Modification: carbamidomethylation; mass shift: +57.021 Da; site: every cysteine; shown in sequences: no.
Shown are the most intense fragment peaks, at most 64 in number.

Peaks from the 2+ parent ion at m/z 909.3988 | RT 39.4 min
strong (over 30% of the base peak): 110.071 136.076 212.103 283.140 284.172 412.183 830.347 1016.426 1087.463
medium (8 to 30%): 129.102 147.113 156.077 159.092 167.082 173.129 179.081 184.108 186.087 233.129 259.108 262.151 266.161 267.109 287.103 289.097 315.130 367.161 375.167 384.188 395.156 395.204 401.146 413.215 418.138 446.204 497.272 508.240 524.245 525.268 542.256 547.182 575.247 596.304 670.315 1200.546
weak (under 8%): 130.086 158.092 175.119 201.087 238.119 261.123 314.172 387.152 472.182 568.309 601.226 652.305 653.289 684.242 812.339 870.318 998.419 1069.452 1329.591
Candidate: [Carbamyl]-YPNAELAWCQEEHK
Est. probability: 99%
PTMs: carbamylation on the N-terminus
Elemental formula: C79H112N22O26S
Calculated monoisotopic mass: 1816.7839 Da
Share of listed intensity explained: 80%
Source protein: 2-oxoglutarate dehydrogenase complex component E1 (OGDH, Q02218)
Organism: Homo sapiens
Identified fragments: 147.113 [y1], 284.172 [y2], 413.215 [y3], 542.256 [y4], 670.315 [y5], 830.347 [y6], 1016.426 [y7], 1087.463 [y8], 1200.546 [y9], 1329.591 [y10], 129.102 [y1-H2O], 130.086 [y1-NH3], 266.161 [y2-H2O], 395.204 [y3-H2O], 524.245 [y4-H2O], 652.305 [y5-H2O], 653.289 [y5-NH3], 812.339 [y6-H2O], 998.419 [y7-H2O], 1069.452 [y8-H2O], 401.146 [b3-NH3], 472.182 [b4-NH3], 601.226 [b5-NH3], 179.081 [a1], 158.092 [NA-CO internal], 184.108 [PN-CO internal], 186.087 [NA internal], 201.087 [AE internal], 212.103 [PN internal], 267.109 [EH internal], 283.140 [PNA internal], 289.097 [CQ internal], 314.172 [AEL internal], 315.130 [NAE internal], 387.152 [QEE internal], 412.183 [PNAE internal], 418.138 [CQE internal], 525.268 [PNAEL internal], 547.182 [CQEE internal], 596.304 [PNAELA internal], 110.071 [immonium H], 136.076 [immonium Y], 159.092 [immonium W]

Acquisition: Taxonomy: Homo sapiens. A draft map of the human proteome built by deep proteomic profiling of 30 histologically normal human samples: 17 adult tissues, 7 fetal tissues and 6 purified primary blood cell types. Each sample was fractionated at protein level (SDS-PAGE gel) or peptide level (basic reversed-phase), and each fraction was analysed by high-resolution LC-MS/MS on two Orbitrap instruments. The sample: clinical group: histologically normal; time: adult; material: monocytes; extract: basic reversed-phase peptide fractionation; method: basic reversed-phase fractionation, LTQ Orbitrap Velos; fraction: 17. The peptides come from proteins digested with trypsin. The spectra were recorded with HCD fragmentation.